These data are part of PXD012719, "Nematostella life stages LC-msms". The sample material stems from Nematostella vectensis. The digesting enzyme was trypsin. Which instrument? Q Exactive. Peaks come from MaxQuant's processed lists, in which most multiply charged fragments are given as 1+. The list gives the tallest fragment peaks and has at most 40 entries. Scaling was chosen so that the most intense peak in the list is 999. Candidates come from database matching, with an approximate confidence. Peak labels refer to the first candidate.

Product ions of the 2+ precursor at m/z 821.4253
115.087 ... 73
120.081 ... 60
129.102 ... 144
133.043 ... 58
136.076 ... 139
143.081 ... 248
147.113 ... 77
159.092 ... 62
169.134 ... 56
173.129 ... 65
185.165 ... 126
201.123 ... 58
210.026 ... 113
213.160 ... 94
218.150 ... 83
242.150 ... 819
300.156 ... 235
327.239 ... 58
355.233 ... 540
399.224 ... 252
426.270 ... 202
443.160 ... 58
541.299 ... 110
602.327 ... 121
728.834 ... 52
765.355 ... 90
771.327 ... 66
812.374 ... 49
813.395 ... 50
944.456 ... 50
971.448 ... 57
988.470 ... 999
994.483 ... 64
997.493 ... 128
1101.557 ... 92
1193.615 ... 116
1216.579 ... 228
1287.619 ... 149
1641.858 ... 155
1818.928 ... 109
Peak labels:
m/z 147.113: y(1)
m/z 218.150: y(2)
m/z 602.327: y(6)
m/z 988.470: y(10)
m/z 1101.557: y(11)
m/z 1216.579: y(12)
m/z 1287.619: y(13)
m/z 143.081: b(1)
m/z 242.150: b(2)
m/z 355.233: b(3)
m/z 426.270: b(4)
m/z 541.299: b(5)
m/z 129.102: y(1)-H2O
m/z 201.123: y(2)-NH3
m/z 971.448: y(10)-NH3
m/z 115.087: a(1)
m/z 327.239: a(3)
m/z 185.165: VI-CO internal
m/z 213.160: VI internal
m/z 300.156: IAD internal
m/z 399.224: VIAD internal
Top hit: [Carbamyl]-VVIADLPSSDGNNVAK [0.90]
PTMs: carbamylation on the N-terminus | Share of listed intensity explained: 76% | Cleavages seen: 9 of 15